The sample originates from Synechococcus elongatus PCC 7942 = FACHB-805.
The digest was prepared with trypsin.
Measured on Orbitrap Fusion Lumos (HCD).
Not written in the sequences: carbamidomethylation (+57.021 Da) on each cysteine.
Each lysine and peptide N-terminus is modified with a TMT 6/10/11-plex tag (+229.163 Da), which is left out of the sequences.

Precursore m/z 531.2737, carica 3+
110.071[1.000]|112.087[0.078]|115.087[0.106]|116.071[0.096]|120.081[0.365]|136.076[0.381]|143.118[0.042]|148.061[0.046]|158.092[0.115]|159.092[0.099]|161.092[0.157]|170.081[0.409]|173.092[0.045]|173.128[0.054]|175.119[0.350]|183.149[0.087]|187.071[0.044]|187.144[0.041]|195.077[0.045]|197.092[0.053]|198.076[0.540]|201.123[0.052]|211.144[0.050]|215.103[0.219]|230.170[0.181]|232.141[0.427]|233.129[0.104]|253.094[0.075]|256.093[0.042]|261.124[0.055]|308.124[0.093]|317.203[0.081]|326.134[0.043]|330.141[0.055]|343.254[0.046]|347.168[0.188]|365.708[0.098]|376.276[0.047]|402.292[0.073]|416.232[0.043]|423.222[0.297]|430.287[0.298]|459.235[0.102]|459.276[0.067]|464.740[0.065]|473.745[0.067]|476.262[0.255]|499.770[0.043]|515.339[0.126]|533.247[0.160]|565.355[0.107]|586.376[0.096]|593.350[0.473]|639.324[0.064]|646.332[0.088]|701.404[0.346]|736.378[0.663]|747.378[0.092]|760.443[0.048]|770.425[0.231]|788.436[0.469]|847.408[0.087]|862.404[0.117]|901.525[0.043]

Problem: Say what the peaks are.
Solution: 110.071 imm H; 593.350 b3; 232.141 y2; 136.076 imm Y; 175.119 y1; 430.287 b2; 423.222 b5^2+; 347.168 y3; 230.170 tag ion; 533.247 y4; 862.404 y7; 158.092 y1-17; 565.355 a3; 159.092 imm W; 365.708 b4^2+; 747.378 y6; 646.332 y5; 317.203 b1; 112.087 imm R-17; 253.094 internal-HD; 402.292 a2; 473.745 b6^2+; 464.740 b6-18^2+; 330.141 y3-17

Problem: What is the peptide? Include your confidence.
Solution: SLYHDTLWN[Deamidated]GR (high)